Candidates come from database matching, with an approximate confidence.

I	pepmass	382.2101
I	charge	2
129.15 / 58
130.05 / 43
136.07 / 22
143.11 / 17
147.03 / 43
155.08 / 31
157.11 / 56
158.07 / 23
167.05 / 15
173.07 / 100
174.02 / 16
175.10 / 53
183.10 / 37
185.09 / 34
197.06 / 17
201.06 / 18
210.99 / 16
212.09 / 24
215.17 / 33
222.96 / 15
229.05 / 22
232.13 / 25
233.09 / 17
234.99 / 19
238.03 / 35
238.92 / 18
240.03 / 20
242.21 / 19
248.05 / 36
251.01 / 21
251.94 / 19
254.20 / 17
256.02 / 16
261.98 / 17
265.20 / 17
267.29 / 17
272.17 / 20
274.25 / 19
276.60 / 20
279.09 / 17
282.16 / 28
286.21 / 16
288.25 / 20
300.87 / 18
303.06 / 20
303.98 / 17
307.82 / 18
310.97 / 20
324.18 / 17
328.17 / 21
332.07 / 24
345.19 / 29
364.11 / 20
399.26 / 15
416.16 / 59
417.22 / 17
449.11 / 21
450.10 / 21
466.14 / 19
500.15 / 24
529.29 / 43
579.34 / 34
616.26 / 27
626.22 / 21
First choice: M(+15.99)SLALGR
Reliability: 99%
Could also be: n/a
Elemental formula: C31H58N10O10S | Monoisotopic mass: 762.4058 Da | Bonds covered: 6 of 6 | Protein: RIMS-binding protein 2 (Rimbp2, Q9JIR1) | Taxon: Rattus norvegicus | Neutral mass: 762.406 Da | Order taken from the database: none
Fragment matches: 157.11 = y1-H2O, 175.10 = y1, 232.13 = y2, 234.99 = b2, 328.17 = y3-NH3, 345.19 = y3, 416.16 = y4, 417.22 = y4 iso1, 529.29 = y5, 616.26 = y6

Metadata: The sample derives from Rattus norvegicus. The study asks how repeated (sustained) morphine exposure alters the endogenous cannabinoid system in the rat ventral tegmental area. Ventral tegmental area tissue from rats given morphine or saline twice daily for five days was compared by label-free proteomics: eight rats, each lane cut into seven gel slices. Sample details: strain: Sprague Dawley; material: ventral tegmental area tissue; extract: RIPA lysate, SDS-PAGE in-gel trypsin digest. Instrument: Orbitrap Fusion Lumos. Low-resolution MS/MS; allow 0.5 m/z on fragment masses.